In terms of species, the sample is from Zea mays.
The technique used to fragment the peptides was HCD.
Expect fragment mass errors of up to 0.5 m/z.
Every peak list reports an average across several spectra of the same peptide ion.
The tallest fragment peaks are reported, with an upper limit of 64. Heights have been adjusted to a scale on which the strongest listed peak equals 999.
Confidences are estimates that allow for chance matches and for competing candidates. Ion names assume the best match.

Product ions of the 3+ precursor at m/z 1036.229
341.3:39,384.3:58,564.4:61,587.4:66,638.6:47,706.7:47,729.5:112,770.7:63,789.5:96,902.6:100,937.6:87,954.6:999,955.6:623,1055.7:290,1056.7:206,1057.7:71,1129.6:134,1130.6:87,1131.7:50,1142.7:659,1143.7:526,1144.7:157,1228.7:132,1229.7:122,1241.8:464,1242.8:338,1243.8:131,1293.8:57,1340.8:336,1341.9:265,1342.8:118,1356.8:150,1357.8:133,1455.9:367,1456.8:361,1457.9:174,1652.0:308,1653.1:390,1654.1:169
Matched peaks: {"341.3": "b3-NH3", "587.4": "y5", "729.5": "y7", "789.5": "b7", "902.6": "b8", "937.6": "y9-NH3", "954.6": "y9", "955.6": "y9 13C", "1055.7": "y10", "1056.7": "y10 13C", "1129.6": "b10", "1130.6": "b10 13C", "1142.7": "y11", "1143.7": "y11 13C", "1228.7": "b11", "1229.7": "b11 13C", "1241.8": "y12", "1242.8": "y12 13C", "1340.8": "y13", "1341.9": "y13 13C", "1356.8": "b13", "1357.8": "b13 13C", "1455.9": "b14", "1456.8": "b14 13C", "1652.0": "y16", "1653.1": "y16 13C"}
Candidate sequences:
- YGHNGLM[Oxidation]LVQVGAVPTIVVSTPQAAEAVLR - 90%
PTMs: oxidation on M7 | Elemental formula: C138H228N38O41S | Calculated mass: 3105.6645 Da | Matched intensity: 86% | Cleavages seen: 13 of 29